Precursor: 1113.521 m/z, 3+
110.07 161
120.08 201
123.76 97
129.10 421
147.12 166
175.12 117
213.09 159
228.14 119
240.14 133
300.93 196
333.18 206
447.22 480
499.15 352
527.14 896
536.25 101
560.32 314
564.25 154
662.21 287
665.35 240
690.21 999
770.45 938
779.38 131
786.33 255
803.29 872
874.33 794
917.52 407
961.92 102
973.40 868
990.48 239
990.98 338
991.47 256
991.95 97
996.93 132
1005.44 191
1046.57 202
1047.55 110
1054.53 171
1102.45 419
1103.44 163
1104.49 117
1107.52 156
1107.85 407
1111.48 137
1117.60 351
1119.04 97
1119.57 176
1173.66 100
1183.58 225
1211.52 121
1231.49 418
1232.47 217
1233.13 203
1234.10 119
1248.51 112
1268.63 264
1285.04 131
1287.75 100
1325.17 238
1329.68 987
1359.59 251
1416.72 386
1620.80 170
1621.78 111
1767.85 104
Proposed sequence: C(+39.99)MDHYLAVEEKPDFGFSPDAEFPIINGEK
Confidence: moderate, 70%
Neutral mass: 3337.541 Da
Peak identities:
110.07 161 imm. H
120.08 201 imm. F
123.76 97 ?
129.10 421 y1-H2O
147.12 166 y1
175.12 117 ?
213.09 159 internal-PD
228.14 119 internal-IN
240.14 133 ?
300.93 196 ?
333.18 206 y3
447.22 480 y4
499.15 352 a4
527.14 896 b4
536.25 101 ?
560.32 314 y5
564.25 154 internal-PDFGF
662.21 287 a5
665.35 240 y12^2+
690.21 999 b5
770.45 938 y7
779.38 131 ?
786.33 255 b13^2+
803.29 872 b6
874.33 794 b7
917.52 407 y8
961.92 102 b16^2+
973.40 868 b8
990.48 239 y18^2+
990.98 338 y18^2+ M+1
991.47 256 ?
991.95 97 ?
996.93 132 b17-NH3^2+
1005.44 191 b17^2+
1046.57 202 y9
1047.55 110 ?
1054.53 171 y19^2+
1102.45 419 b9
1103.44 163 ?
1104.49 117 ?
1107.52 156 parent-H2O^3+
1107.85 407 parent-NH3^3+
1111.48 137 b19^2+
1117.60 351 y10
1119.04 97 y20^2+
1119.57 176 ?
1173.66 100 ?
1183.58 225 y21^2+
1211.52 121 b21^2+
1231.49 418 b10
1232.47 217 ?
1233.13 203 ?
1234.10 119 ?
1248.51 112 ?
1268.63 264 y23^2+
1285.04 131 b22^2+
1287.75 100 ?
1325.17 238 y24^2+
1329.68 987 y12
1359.59 251 b11
1416.72 386 y13
1620.80 170 y15
1621.78 111 ?
1767.85 104 ?

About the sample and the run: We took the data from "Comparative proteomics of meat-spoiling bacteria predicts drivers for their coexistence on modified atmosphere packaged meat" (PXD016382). The sample: material: bacterial cells; medium: meat simulation medium; time: exponential growth phase. Enzyme: trypsin. How were the spectra acquired? On Q Exactive HF-X, using HCD.